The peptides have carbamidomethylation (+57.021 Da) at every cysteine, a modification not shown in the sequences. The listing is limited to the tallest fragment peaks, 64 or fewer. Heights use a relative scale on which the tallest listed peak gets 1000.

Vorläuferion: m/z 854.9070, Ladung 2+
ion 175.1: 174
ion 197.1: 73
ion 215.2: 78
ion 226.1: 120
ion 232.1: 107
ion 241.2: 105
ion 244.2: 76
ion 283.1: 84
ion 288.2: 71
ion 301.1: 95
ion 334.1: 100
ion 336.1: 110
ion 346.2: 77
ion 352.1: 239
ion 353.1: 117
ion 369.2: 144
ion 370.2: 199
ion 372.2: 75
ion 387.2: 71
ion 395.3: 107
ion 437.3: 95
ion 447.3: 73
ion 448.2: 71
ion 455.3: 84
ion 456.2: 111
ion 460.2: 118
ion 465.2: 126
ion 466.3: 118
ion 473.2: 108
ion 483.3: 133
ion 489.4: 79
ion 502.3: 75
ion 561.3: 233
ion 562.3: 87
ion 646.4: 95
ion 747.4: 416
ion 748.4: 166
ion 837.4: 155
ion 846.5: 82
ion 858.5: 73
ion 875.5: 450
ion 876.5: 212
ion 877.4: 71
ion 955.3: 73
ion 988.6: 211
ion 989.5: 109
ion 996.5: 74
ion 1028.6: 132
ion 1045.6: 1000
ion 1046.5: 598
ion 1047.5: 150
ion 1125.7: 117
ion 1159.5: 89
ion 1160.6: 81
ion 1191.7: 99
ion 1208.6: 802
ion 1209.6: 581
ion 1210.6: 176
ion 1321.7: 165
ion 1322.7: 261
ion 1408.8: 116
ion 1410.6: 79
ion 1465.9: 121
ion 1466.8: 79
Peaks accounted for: 175.1 is y(1) +R, 232.1 is y(2) +G, 346.2 is y(3) +N, 460.2 is y(4) +N, 561.3 is y(5) +T, 747.4 is y(6) +W, 875.5 is y(7) +Q, 988.6 is y(8) +L, 1045.6 is y(9) +G, 1208.6 is y(10) +Y, 1321.7 is y(11) +L, 1408.8 is y(12) +S, 1465.9 is y(13) +G, 244.2 is b(2) +EN, 301.1 is b(3) +G, 215.2 is y(2)-17, 858.5 is y(7)-17, 226.1 is b(2)-18, 283.1 is b(3)-18, 370.2 is b(4)-18, 483.3 is b(5)-18, 646.4 is b(6)-18, 473.2 is a(5), 562.3 is y(5) iso1, 748.4 is y(6) iso1, 876.5 is y(7) iso1, 989.5 is y(8) iso1, 1046.5 is y(9) iso1, 1209.6 is y(10) iso1, 1466.8 is y(13) iso1
ID: ENGSLYGLQWTNNGR
Est. probability: 99%
Molecular formula: C73H109N23O25
Calculated mass: 1707.7965 Da
Explained intensity: 65%
Bonds covered: 13 of 14
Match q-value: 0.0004
Neutral mass: 1707.799 Da
Order taken from the database: E1-N2

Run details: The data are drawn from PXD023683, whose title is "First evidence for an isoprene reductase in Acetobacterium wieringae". The sample: organism: enrichment culture (Acetobacterium wieringae and Comamonas sp.); material: cells; medium: H2/bicarbonate minimal medium; treatment: isoprene; time: 10 days. Proteolytic enzyme: trypsin. MS/MS on Orbitrap Fusion Lumos, fragmentation by HCD. Fragments were measured at unit resolution, so match them within 0.5 m/z.